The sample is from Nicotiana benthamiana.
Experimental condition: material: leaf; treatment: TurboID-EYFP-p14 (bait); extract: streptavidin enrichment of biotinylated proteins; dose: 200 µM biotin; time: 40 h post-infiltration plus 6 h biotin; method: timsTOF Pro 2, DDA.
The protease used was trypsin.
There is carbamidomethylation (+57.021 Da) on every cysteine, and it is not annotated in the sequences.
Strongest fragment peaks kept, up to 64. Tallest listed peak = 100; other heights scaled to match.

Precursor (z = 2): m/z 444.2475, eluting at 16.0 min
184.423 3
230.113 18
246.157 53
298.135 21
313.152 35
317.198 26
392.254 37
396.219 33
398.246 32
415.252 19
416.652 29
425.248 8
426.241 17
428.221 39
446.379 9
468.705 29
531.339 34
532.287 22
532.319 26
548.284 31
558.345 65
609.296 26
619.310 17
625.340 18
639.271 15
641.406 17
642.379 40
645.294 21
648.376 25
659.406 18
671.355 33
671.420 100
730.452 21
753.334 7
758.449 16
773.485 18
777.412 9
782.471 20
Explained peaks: [(246.157, "y2"), (317.198, "y3"), (428.221, "y4-NH3"), (558.345, "y5"), (671.420, "y6"), (758.449, "y7")]
Candidate: ESLLQAAR [confident, 98%]
Monoisotopic mass: 886.4872 Da
Error: -7.6 ppm
Cleavages seen: 5 of 7
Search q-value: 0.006
Measured neutral mass: 886.480 Da
Order taken from the database: L4-Q5, A7-R8